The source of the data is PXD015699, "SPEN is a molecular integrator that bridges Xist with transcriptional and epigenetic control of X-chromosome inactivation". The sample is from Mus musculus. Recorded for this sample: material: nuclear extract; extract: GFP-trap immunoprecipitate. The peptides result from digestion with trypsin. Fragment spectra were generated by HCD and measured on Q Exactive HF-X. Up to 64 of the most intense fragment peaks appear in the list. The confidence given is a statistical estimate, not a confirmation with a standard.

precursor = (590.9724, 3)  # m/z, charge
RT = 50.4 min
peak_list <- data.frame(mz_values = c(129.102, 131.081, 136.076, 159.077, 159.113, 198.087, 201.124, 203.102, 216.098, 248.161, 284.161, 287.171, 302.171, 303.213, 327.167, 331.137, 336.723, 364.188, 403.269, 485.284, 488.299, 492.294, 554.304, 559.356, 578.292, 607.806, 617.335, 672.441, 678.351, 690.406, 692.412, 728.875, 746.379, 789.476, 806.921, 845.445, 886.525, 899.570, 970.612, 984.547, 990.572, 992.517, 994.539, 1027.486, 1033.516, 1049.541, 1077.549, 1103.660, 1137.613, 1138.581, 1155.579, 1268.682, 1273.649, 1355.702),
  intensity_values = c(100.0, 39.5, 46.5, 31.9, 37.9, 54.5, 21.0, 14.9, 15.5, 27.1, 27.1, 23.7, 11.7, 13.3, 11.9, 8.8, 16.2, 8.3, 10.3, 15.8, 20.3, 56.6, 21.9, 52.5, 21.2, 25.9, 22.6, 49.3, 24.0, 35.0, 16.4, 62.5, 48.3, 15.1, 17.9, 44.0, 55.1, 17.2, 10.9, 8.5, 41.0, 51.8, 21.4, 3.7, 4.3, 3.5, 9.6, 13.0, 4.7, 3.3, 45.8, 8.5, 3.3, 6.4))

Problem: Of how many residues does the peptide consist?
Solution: 16 amino acid residues.

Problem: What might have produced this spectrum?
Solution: ASGVTSLYFVEEGQRK
Match probability: 0.99

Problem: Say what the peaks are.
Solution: y1-H2O 129.102 | a2 131.081 | imm. Y 136.076 | b2 159.077 | b3-H2O 198.087 | int(VT) 201.124 | b3 216.098 | int(TSL-H2O) 284.161 | int(TSL) 302.171 | y2 303.213 | int(SLY) 364.188 | y4 488.299 | y9++ 578.292 | y5 617.335 | y11++ 678.351 | y12++ 728.875 | y6 746.379 | y14++ 806.921 | y7 845.445 | y8 992.517 | y9 1155.579 | y10 1268.682 | y11 1355.702